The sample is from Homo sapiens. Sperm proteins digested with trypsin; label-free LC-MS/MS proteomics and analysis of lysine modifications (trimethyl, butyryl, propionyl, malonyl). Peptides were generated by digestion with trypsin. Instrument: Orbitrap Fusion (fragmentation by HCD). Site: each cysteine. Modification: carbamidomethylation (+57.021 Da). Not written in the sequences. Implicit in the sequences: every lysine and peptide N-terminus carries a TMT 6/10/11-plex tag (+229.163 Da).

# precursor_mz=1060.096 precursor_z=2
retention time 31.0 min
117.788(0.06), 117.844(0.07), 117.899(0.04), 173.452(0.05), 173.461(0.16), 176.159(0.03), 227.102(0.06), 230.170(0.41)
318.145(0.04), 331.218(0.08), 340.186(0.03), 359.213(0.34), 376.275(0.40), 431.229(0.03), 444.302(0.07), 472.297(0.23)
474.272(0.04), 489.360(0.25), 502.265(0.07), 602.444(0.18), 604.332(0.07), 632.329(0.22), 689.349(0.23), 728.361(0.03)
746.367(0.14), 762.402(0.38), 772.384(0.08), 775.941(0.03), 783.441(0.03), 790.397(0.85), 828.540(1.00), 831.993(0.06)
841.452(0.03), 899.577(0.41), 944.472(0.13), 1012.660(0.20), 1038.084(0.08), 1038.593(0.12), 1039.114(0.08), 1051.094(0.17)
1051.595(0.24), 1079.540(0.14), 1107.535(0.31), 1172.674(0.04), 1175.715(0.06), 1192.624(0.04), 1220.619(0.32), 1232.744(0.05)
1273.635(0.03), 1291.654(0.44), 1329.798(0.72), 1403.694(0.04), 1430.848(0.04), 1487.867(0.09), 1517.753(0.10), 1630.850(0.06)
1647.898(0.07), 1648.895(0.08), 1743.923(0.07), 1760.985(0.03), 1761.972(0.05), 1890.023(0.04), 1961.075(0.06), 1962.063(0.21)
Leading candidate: ELCGTPGYLAPEILK [confident, 99%]
Modified residues: only the fixed ones
Calculated monoisotopic mass: 2118.1801 Da
Backbone bonds with an ion: 13 of 14
Assignments: int(PE) = 227.102; whole tag = 230.170; int(PGY) = 318.145; a1 = 331.218; int(PEI) = 340.186; b1 = 359.213; y1 = 376.275; int(PGYL) = 431.229; a2 = 444.302; b2 = 472.297; y2 = 489.360; int(PGYLA) = 502.265; y3 = 602.444; a3 = 604.332; b3 = 632.329; b4 = 689.349; a5 = 762.402; b5-H2O = 772.384; b5 = 790.397; y5 = 828.540; y6 = 899.577; b7 = 944.472; y7 = 1012.660; p-H2O 2+ = 1051.094; p-H2O 2+ isotope = 1051.595; a8 = 1079.540; b8 = 1107.535; y8 = 1175.715; a9 = 1192.624; b9 = 1220.619; y9 = 1232.744; b10-H2O = 1273.635; b10 = 1291.654; y10 = 1329.798; y11 = 1430.848; y12 = 1487.867; b12 = 1517.753; y13 = 1647.898; y13 isotope = 1648.895; b14 = 1743.923; y14 = 1760.985